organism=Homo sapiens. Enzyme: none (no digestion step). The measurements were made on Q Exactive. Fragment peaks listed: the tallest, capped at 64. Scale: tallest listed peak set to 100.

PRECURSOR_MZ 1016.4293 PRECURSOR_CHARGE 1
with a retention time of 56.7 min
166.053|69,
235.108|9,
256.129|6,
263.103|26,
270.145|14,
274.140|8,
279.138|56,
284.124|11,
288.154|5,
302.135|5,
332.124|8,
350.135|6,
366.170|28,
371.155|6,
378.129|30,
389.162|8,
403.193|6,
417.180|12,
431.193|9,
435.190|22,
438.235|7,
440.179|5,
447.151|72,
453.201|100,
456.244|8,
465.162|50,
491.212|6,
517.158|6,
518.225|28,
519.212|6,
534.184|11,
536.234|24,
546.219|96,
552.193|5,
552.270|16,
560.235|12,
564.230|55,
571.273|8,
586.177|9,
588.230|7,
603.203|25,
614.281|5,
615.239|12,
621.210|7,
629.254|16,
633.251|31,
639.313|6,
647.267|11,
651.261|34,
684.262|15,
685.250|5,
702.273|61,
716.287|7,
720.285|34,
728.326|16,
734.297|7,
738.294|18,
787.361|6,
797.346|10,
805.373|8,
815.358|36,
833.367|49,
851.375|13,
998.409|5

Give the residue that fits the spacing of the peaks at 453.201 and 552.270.
Taking the difference yields 99.069, in agreement with valine (V), residue mass 99.068.

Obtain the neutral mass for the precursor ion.
1015.422 Da [(m/z − 1.00728) × 1].

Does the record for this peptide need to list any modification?
Yes, as follows: oxidation on M9.

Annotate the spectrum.
* 453.201 = y4
* 546.219 = b5-H2O
* 447.151 = b4-H2O
* 166.053 = y1
* 279.138 = y2
* 564.230 = b5
* 465.162 = b4
* 833.367 = b8-H2O
* 651.261 = b6
* 720.285 = b7-H2O
* 633.251 = b6-H2O
* 378.129 = b3
* 366.170 = y3
* 263.103 = b2
* 536.234 = a5
* 435.190 = y4-H2O
* 738.294 = b7
* 552.270 = y5
* 270.145 = internal SSI-H2O
* 851.375 = b8
* 284.124 = internal DSV-H2O
* 235.108 = a2
* 274.140 = internal SVS
* 350.135 = a3
* 256.129 = internal SVS-H2O
* 288.154 = internal SSI
* 998.409 = prec-H2O
* 302.135 = internal DSV

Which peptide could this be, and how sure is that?
DFDSVSSIM[Oxidation] - 99%

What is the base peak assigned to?
m/z: 453.201 | Ion: y4 | Description: the last 4 residues (SSIM), charge 1+

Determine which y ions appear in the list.
y1, y2, y3, y4 and y5.

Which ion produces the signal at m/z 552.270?
The ion y5 gives the peak at m/z 552.270; it corresponds to the last 5 residues (VSSIM), charge 1+.

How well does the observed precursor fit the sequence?
The m/z calculates to 1016.4241, so the error is +5.1 ppm.